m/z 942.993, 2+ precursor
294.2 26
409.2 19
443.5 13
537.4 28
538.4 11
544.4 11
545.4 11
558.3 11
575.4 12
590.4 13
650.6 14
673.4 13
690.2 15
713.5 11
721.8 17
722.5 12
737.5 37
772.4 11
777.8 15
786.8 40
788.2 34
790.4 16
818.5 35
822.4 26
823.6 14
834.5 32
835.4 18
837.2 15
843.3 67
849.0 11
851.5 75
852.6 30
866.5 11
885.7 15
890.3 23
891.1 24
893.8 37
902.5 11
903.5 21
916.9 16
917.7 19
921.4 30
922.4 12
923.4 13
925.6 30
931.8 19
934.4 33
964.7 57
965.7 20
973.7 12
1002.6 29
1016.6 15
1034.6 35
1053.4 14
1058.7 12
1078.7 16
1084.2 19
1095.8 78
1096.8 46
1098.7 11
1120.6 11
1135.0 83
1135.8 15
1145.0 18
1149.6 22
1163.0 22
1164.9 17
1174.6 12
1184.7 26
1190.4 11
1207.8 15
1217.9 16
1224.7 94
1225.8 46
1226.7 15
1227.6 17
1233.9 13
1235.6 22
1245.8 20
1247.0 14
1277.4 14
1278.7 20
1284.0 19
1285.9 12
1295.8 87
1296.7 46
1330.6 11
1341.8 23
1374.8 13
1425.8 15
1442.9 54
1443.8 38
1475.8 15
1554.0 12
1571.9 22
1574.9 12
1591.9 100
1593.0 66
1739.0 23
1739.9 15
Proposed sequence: VTLEFAEMLNSIKDFK
Assignment confidence: 99%
Modifications: none
Monoisotopic mass: 1883.9703 Da
From protein: Alkylhydroperoxidase AhpD family protein (NWMN_2371, A0A0H3KIR5)
Taxon: Staphylococcus aureus
Observed mass: 1883.971 Da
Ions assigned: 1591.9 b14; 1224.7 y10; 1295.8 y11; 1095.8 y9; 851.5 y7; 843.3 y14^2; 1593.0 b14 isotope; 964.7 y8; 1442.9 y12; 1296.7 y11 isotope; 1096.8 y9 isotope; 1225.8 y10 isotope; 786.8 y13^2; 1443.8 y12 isotope; 893.8 y15^2; 737.5 y6; 1034.6 b9; 934.4 prec-18^2; 852.6 y7 isotope; 921.4 b8; 537.4 y4; 294.2 y2; 1739.0 b15; 1235.6 b11; 1571.9 y13; 903.5 b8-18; 1278.7 y11-17; 965.7 y8 isotope; 409.2 y3; 790.4 b7; 1078.7 y9-17; 1425.8 y12-17; 1739.9 b15 isotope; 1016.6 b9-18; 650.6 y5; 443.5 b4; 590.4 b5; 922.4 b8 isotope; 1574.9 b14-17; 538.4 y4 isotope

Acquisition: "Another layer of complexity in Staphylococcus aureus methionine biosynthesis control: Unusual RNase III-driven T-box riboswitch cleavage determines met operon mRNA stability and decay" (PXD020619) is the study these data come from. Taxonomy: Staphylococcus aureus subsp. aureus str. Newman. Conditions of this sample: strain: Newman; material: cells; medium: chemically defined medium without methionine; treatment: methionine addition after methionine deprivation; dose: 10 mM methionine; time: 240 min after methionine addition; method: Orbitrap Elite, label-free. Proteolysis was carried out with trypsin. Precursors were fragmented using CID. Fragment m/z values are accurate only to about 0.5.